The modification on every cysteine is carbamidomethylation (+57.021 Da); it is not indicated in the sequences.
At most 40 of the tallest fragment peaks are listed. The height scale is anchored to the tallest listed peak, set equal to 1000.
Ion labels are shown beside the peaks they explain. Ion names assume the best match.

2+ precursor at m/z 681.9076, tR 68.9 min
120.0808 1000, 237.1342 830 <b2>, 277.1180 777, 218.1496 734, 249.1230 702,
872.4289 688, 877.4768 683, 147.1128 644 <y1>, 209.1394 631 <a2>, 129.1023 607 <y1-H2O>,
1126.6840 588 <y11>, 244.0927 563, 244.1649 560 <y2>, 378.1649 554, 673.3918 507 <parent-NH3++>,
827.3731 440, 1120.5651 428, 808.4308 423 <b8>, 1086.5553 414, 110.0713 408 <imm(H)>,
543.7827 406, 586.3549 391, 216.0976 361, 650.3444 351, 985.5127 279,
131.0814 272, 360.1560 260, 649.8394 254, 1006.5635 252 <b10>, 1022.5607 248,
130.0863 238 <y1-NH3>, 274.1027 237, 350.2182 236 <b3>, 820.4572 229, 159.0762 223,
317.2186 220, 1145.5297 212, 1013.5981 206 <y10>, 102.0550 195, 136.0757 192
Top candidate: HVIIGSNSVVLPK
Confidence: almost certain
Other candidates: nothing close
Modifications: none
Theoretical neutral mass: 1361.8031 Da
Explained intensity: 35%
Bond coverage: 6 of 12
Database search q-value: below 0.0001
Precursor neutral mass: 1361.801 Da
Probably mixed in: NEDQGFSPASLAK, charge 2, m/z 682.33; its peaks: y2 218.1496, b2 244.0927, y6 586.3549, y8 820.4572, y9 877.4768, y11 1120.5651

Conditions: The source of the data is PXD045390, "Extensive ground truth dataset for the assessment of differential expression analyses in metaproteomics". Digestion was done with trypsin. Spectra were acquired by HCD fragmentation; the instrument was Orbitrap Exploris 480.